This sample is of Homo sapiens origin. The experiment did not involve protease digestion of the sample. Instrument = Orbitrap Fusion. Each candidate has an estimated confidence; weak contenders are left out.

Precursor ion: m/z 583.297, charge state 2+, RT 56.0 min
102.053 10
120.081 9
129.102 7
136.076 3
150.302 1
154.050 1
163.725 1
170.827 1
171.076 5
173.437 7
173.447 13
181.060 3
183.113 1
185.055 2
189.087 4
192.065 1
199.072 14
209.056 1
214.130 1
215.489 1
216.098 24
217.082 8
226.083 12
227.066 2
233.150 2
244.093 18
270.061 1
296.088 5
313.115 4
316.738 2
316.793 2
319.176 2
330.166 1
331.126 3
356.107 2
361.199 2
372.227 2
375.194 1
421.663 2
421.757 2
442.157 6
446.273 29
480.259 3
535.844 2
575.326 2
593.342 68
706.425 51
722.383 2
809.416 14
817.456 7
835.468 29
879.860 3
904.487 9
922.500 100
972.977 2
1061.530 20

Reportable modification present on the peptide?
No, there is none to report.

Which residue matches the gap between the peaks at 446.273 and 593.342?
The gap comes to 147.069. The residue that fits is phenylalanine (F), residue mass 147.068.

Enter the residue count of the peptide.
It has 10 residues.

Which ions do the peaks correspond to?
120.081 imm(F), 189.087 int ES-CO, 199.072 int ES-H2O, 214.130 int GR, 216.098 a2, 217.082 int ES, 226.083 b2-H2O, 227.066 b2-NH3, 233.150 y2, 244.093 b2, 313.115 b3-H2O, 330.166 int SEL, 331.126 b3, 361.199 int FGR, 372.227 y3-NH3, 442.157 b4-H2O, 446.273 y4, 575.326 y5-H2O, 593.342 y5, 706.425 y6, 817.456 y7-H2O, 835.468 y7, 904.487 y8-H2O, 922.500 y8

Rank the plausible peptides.
NESELFGRTI
Estimated confidence: 99%
Lower-ranked matches: n/a